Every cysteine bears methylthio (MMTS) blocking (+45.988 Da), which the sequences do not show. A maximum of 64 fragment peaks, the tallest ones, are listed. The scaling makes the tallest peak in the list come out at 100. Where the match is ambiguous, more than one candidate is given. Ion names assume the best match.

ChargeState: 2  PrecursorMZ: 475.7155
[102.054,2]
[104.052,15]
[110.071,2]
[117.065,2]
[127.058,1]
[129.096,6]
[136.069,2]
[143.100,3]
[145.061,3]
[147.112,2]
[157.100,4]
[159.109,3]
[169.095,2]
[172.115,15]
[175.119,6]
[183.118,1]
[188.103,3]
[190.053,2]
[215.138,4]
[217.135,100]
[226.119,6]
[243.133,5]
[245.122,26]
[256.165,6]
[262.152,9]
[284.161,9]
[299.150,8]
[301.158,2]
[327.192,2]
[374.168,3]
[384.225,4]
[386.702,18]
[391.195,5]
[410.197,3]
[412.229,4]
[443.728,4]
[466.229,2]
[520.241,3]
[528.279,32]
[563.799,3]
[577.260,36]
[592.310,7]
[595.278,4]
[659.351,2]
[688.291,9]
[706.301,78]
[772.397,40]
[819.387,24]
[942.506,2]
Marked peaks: 102.054: imm E; 104.052: imm M; 175.119: y1+; 215.138: internal-LE-CO; 217.135: a2+; 243.133: internal-LE; 245.122: y2-NH3+; 262.152: y2+; 391.195: y3+; 410.197: y7++; 520.241: y4+; 577.260: y5+; 688.291: y6-H2O+; 706.301: y6+; 819.387: y7+
Assignment: MLEGEESR [0.99]
Mods: none
Molecular formula: C37H63N11O16S
Precursor mass error: -1.1 ppm
Matched intensity: 61%
Cleavages seen: 7 of 7
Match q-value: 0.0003
From protein: Intermediate filament tail domain protein (HPBE_LOCUS4681, A0A3P7YBG6)
Precursor neutral mass: 949.416 Da
Order not shown by the fragments: none

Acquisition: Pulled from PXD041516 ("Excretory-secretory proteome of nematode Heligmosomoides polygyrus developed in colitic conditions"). Sample source (organism): Heligmosomoides polygyrus bakeri. The study compares the excretory-secretory proteins of Heligmosomoides polygyrus bakeri fourth-stage larvae, males and females, that developed in mice with dextran sulphate sodium-induced colitis or in untreated control mice. Larvae were collected six days after infection, cultured by sex, and their secreted proteins identified by LC-MS/MS. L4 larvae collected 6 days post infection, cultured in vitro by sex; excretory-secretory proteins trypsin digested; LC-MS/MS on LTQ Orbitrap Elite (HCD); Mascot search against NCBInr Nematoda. Conditions of this sample: material: excretory-secretory products; time: L4 stage (6 days post infection). Proteins were subjected to digestion with trypsin. Instrument | LTQ Orbitrap Elite.